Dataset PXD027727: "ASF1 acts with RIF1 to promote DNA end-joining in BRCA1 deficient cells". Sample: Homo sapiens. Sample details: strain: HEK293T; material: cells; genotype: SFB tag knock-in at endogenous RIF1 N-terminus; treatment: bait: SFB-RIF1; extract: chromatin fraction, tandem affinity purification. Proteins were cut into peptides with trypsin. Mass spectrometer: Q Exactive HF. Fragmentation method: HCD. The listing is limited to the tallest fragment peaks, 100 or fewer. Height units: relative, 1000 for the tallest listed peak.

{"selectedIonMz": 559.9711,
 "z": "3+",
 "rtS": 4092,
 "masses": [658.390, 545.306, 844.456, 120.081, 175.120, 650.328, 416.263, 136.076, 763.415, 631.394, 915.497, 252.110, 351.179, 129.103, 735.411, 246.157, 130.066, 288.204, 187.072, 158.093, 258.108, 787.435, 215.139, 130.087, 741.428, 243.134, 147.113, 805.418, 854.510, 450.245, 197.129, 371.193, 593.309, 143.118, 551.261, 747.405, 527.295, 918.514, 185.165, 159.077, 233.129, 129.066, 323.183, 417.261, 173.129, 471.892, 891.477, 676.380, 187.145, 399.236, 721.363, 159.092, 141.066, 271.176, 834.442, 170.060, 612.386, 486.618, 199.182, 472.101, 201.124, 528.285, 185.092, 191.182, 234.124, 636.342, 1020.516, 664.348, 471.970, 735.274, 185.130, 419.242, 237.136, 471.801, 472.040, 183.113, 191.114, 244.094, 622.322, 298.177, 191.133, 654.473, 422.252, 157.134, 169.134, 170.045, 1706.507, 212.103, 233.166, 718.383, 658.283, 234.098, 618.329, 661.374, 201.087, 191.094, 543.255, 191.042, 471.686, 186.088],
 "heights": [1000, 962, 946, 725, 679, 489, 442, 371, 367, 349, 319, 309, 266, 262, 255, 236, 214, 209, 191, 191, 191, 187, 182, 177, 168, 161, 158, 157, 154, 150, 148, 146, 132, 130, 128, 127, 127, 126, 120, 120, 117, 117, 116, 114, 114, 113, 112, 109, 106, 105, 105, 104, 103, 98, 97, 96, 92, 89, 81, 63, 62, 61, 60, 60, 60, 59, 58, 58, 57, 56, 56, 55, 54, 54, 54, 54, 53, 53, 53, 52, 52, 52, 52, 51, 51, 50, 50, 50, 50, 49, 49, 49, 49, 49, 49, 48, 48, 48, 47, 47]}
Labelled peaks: y1 (175.120); y3 (416.263); y6 (763.415); y7 (834.442); y9 (1020.516); b2 (215.139); b5 (545.306); b6 (658.390); b8 (844.456); b9 (915.497); y1-NH3 (158.093); y3-NH3 (399.236); y11-H2O++ (636.342); b2-H2O (197.129); b4-H2O (371.193); b5-H2O (527.295); b5-NH3 (528.285); a2 (187.145); internal DA-CO (159.077); internal DA (187.072); internal AE (201.087); internal EI (243.134); internal DAA (258.108); F immonium (120.081)
Rank 1: LTSSRLDAAFAEIQR
Assignment confidence: 95%
Formula: C72H120N22O24
Theoretical neutral mass: 1676.8846 Da
Precursor error: +4.1 ppm
Intensity explained: 47%
Bond coverage: 7 of 14
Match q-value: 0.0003
Measured neutral mass: 1676.891 Da